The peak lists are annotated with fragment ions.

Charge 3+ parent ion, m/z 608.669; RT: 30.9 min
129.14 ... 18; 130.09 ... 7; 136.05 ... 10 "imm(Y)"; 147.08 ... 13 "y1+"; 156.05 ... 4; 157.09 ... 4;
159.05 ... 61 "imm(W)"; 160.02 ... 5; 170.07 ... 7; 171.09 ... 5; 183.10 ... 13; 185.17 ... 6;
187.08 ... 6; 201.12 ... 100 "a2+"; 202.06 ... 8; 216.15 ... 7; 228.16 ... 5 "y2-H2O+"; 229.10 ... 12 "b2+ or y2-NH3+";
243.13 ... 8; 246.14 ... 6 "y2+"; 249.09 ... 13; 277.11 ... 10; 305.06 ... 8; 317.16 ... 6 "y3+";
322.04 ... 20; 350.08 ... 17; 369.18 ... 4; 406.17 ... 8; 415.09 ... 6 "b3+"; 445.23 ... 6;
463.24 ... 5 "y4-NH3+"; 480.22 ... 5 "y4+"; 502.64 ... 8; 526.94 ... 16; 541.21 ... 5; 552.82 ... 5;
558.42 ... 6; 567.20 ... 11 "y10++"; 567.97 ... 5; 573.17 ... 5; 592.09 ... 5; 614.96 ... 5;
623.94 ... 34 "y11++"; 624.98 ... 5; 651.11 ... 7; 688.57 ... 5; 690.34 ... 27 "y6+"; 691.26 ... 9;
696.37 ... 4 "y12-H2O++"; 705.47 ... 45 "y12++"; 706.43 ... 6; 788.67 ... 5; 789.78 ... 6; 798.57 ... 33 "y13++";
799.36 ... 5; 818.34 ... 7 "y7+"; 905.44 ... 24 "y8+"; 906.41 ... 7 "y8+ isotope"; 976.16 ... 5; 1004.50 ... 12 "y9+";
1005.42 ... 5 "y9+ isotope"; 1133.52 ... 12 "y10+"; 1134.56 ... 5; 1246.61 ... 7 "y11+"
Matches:
* DLWYLEVSKPLYAVK | 0.99
Modifications: none | Formula: C89H134N18O23 | Calculated mass: 1822.9869 Da | Explained intensity: 60% | Backbone bonds with an ion: 12 of 14 | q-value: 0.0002 | Source protein: Host cell factor (Hcf, Q9V4C8) | Residues: 396-410 | Protein's organism: Drosophila melanogaster

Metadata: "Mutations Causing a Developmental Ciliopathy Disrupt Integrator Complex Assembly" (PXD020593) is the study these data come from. Species in the dataset: Drosophila melanogaster and Homo sapiens. The protein sample was treated with trypsin for digestion. Acquired on Orbitrap Fusion. The fragment scans are low resolution (about ±0.5 m/z).